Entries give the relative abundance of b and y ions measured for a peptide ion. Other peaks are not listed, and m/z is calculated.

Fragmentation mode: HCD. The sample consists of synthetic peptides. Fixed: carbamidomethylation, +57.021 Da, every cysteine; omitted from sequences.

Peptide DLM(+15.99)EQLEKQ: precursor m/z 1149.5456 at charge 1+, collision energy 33
```text
275.171:1.00 [y2]
376.154:0.84 [b3]
633.255:0.83 [b5]
505.196:0.76 [b4]
746.339:0.54 [b6]
517.298:0.53 [y4]
404.214:0.41 [y3]
229.118:0.26 [b2]
645.357:0.24 [y5]
147.076:0.18 [y1]
774.399:0.18 [y6]
875.382:0.14 [b7]
921.435:0.09 [y7]
1034.519:0.06 [y8]
1003.477:0.02 [b8]
```

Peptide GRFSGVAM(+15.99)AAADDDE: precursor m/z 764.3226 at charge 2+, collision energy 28
```text
964.467:1.00 [b10]
263.087:0.70 [y2]
604.320:0.69 [b6]
822.393:0.63 [b8]
1035.504:0.61 [b11]
447.219:0.60 [b9++]
893.430:0.58 [b9]
675.357:0.47 [b7]
482.737:0.44 [b10++]
564.178:0.44 [y5]
411.700:0.34 [b8++]
148.060:0.30 [y1]
493.141:0.29 [y4]
1150.531:0.28 [b12]
378.114:0.27 [y3]
635.216:0.24 [y6]
706.253:0.24 [y7]
1265.558:0.17 [b13]
518.256:0.12 [b11++]
448.230:0.11 [b4]
924.325:0.11 [y9]
690.796:0.09 [b14++]
853.288:0.09 [y8]
505.252:0.08 [b5]
214.130:0.07 [b2]
633.283:0.07 [b13++]
1380.585:0.07 [b14]
361.198:0.04 [b3]
575.769:0.04 [b12++]
338.182:0.02 [b7++]
1080.415:0.02 [y11]
1167.447:0.01 [y12]
1314.515:0.01 [y13]
```

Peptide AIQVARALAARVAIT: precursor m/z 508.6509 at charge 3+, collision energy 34
```text
670.412:1.00 [y13++]
606.383:0.35 [y12++]
556.849:0.13 [y11++]
185.128:0.11 [b2]
646.401:0.10 [b13++]
120.066:0.08 [y1]
610.883:0.08 [b12++]
701.430:0.06 [y7]
313.187:0.04 [b3]
630.393:0.03 [y6]
702.944:0.03 [b14++]
233.150:0.02 [y2]
561.349:0.02 [b11++]
710.431:0.02 [b7]
726.954:0.02 [y14++]
885.552:0.02 [y9]
521.330:0.01 [y10++]
```

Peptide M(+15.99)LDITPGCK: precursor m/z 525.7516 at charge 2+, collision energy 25
```text
790.376:1.00 [y7]
461.218:0.81 [y4]
562.265:0.48 [y5]
261.127:0.40 [b2]
675.349:0.31 [y6]
376.154:0.30 [b3]
489.238:0.13 [b4]
590.285:0.13 [b5]
903.460:0.13 [y8]
147.113:0.05 [y1]
364.165:0.04 [y3]
307.143:0.03 [y2]
```

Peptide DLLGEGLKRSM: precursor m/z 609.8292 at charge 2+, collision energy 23
```text
495.774:1.00 [y9++]
552.316:0.93 [y10++]
877.456:0.72 [y8]
691.392:0.63 [y6]
439.232:0.60 [y8++]
229.118:0.44 [b2]
342.202:0.28 [b3]
491.788:0.24 [b9++]
528.266:0.24 [b5]
535.304:0.22 [b10++]
820.435:0.18 [y7]
393.191:0.16 [y3]
521.286:0.16 [y4]
990.540:0.14 [y9]
399.224:0.13 [b4]
698.372:0.09 [b7]
150.058:0.07 [y1]
```

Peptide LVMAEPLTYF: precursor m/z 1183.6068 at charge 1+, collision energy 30
```text
640.334:1.00 [y5]
213.160:0.34 [b2]
344.200:0.32 [b3]
415.237:0.27 [b4]
544.280:0.22 [b5]
430.197:0.17 [y3]
329.150:0.16 [y2]
641.333:0.10 [b6]
754.417:0.04 [b7]
769.377:0.04 [y6]
```

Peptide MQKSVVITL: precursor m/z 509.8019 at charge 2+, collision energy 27
```text
233.150:1.00 [y2]
786.454:0.55 [b7]
673.370:0.37 [b6]
132.102:0.22 [y1]
444.255:0.19 [b8++]
759.497:0.16 [y7]
887.502:0.15 [b8]
260.106:0.12 [b2]
346.234:0.07 [y3]
393.731:0.07 [b7++]
574.302:0.07 [b5]
388.201:0.04 [b3]
337.189:0.03 [b6++]
475.233:0.02 [b4]
```

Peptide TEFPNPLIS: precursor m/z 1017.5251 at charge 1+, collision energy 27
```text
640.366:1.00 [y6]
429.271:0.70 [y4]
912.483:0.55 [b8]
799.398:0.43 [b7]
787.435:0.24 [y7]
589.262:0.21 [b5]
231.098:0.17 [b2]
378.166:0.16 [b3]
686.314:0.14 [b6]
```